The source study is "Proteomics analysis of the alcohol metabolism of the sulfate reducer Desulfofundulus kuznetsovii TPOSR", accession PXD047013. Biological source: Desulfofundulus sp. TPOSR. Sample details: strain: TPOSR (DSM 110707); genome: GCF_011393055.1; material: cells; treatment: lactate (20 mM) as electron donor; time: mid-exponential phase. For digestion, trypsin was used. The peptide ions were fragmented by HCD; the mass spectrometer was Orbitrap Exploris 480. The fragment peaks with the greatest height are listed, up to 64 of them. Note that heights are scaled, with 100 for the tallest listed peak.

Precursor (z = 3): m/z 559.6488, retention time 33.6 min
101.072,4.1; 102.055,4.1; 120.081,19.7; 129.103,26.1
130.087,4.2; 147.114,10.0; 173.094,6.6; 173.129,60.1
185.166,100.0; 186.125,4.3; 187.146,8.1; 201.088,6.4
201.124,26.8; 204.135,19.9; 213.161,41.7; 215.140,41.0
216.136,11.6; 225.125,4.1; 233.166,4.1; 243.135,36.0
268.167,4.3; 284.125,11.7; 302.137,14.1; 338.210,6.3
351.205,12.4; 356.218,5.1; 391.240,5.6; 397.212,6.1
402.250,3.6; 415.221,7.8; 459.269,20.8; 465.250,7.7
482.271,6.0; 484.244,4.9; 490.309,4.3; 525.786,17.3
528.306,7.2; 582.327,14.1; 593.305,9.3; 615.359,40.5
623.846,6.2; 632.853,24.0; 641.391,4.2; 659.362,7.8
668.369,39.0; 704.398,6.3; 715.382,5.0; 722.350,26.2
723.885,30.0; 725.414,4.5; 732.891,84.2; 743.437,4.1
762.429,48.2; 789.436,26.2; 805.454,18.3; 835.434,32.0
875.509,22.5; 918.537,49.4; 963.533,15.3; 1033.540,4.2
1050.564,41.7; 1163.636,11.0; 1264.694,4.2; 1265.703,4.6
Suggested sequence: VLEATLSKIEQNFGK 99%
PTMs: none
Monoisotopic mass: 1675.9145 Da
Cleavages seen: 14 of 14
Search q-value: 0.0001
Protein match: Protein RecA (recA, A0A1M6B8S5)
Location: 23-37
Neutral mass: 1675.925 Da
Residues whose order the peaks leave open: none
Matched peaks:
y1 +K 147.114
y2 +G 204.135
y3 +F 351.205
y4 +N 465.250
y5 +Q 593.305
y6 +E 722.350
y7 +I 835.434
y8 +K 963.533
y8^2 482.271
y9 +S 1050.564
y9^2 525.786
y10 +L 1163.636
y10^2 582.327
y11 +T 1264.694
y11^2 632.853
y12^2 +A 668.369
y13^2 +E 732.891
y14^2 +L 789.436
b2 +VL 213.161
y1-H2O 129.103
y1-NH3 130.087
y2-H2O 186.125
y9-NH3 1033.540
y11-H2O^2 623.846
y12-H2O^2 659.362
y13-H2O^2 723.885
a2 185.166
AT internal 173.094
LS-CO internal 173.129
TL-CO internal 187.146
EA internal 201.088
LS internal 201.124
TL internal 215.140
SK internal 216.136
LE-H2O internal 225.125
LE internal 243.135
EAT-H2O internal 284.125
EAT internal 302.137
LEAT internal 415.221
imm. Q 101.072
imm. E 102.055
imm. F 120.081
y11+i 1265.703